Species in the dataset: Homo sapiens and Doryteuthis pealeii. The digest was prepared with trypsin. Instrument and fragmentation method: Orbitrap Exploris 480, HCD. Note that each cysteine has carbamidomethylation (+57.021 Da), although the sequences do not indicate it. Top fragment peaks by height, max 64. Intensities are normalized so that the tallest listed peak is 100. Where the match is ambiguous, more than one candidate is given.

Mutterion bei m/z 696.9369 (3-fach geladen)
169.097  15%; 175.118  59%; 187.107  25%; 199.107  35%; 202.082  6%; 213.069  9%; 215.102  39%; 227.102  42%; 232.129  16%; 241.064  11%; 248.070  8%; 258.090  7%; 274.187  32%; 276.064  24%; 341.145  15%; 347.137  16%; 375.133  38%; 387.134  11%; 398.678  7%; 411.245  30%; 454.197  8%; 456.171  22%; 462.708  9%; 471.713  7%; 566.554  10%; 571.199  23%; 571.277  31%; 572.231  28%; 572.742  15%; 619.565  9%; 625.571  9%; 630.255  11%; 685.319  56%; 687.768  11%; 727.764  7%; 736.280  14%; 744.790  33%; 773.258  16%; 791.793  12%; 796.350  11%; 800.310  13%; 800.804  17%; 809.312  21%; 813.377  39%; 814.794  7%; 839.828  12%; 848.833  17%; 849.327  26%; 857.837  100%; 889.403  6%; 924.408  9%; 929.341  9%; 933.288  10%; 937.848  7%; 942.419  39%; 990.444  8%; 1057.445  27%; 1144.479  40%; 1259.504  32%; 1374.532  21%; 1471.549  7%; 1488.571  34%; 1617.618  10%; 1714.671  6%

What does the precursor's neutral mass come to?
Neutral mass: 2087.789 Da; formula: (m/z − 1.00728) × 3.

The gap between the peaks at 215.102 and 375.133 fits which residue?
Between the peaks lies a gap of 160.031, matching cysteine (C) with carbamidomethylation, for which the residue mass is 160.031.

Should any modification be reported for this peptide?
No, none.

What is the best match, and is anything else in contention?
1. VDCPENDDSDEQNCHVR: 99%

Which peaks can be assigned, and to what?
175.118 -> y1, 187.107 -> a2, 199.107 -> int(PE-CO), 215.102 -> b2, 227.102 -> int(PE), 248.070 -> int(DC-CO), 258.090 -> int(CP), 274.187 -> y2, 276.064 -> int(DC), 341.145 -> int(PEN), 347.137 -> a3, 375.133 -> b3, 387.134 -> int(CPE), 398.678 -> y6-NH3(2+), 411.245 -> y3, 456.171 -> int(PEND), 462.708 -> y7-H2O(2+), 471.713 -> y7(2+), 571.199 -> int(PENDD), 571.277 -> y4, 572.231 -> y14(3+), 572.742 -> y9(2+), 625.571 -> y15(3+), 630.255 -> y10(2+), 685.319 -> y5, 687.768 -> y11(2+), 736.280 -> y12-NH3(2+), 744.790 -> y12(2+), 796.350 -> y6-NH3, 800.310 -> y13-H2O(2+), 800.804 -> y13-NH3(2+), 809.312 -> y13(2+), 813.377 -> y6, 848.833 -> y14-H2O(2+), 849.327 -> y14-NH3(2+), 857.837 -> y14(2+), 924.408 -> y7-H2O, 929.341 -> y15-NH3(2+), 937.848 -> y15(2+), 942.419 -> y7, 1057.445 -> y8, 1144.479 -> y9, 1259.504 -> y10, 1374.532 -> y11, 1471.549 -> y12-NH3, 1488.571 -> y12, 1617.618 -> y13, 1714.671 -> y14